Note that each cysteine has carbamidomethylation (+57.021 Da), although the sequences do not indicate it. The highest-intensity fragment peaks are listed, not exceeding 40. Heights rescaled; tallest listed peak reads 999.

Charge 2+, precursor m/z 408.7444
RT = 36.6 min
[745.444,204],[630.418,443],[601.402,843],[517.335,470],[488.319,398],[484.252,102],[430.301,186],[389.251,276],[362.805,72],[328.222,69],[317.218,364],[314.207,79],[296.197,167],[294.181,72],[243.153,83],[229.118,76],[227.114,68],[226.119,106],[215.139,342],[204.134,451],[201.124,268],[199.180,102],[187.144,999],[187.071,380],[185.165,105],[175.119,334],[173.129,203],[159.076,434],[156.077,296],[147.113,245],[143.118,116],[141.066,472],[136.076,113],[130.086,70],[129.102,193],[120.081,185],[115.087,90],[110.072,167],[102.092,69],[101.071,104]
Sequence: ADLSLLGK
ID confidence: 0.99
Elemental formula: C36H65N9O12; Matched intensity: 38%; Bonds covered: 7 of 7; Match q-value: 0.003; Protein: Chaperonin GroEL 2 (groEL2, P9WPE7); Position in protein: 310-317; Organism: Mycobacterium tuberculosis; Measured neutral mass: 815.474 Da; Cleavage: one end was not made by the enzyme
Ions assigned:
y1-H2O 129.10
y1-NH3 130.09
y1 147.11
a2 159.08
b2 187.07
y2 204.13
int(LSL-H2O) 296.20
int(LSL) 314.21
y3 317.22
y4 430.30
y5 517.34
y6 630.42
y7 745.44

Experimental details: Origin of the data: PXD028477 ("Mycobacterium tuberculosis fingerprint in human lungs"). Species listed for the study: Homo sapiens and Mycobacterium tuberculosis H37Rv. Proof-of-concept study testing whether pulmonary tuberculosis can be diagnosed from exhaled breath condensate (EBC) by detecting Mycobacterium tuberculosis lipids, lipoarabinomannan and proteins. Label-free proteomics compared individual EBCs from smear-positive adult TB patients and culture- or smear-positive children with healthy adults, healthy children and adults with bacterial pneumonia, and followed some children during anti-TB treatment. Digestion: trypsin. The instrument in this experiment was Q Exactive HF-X.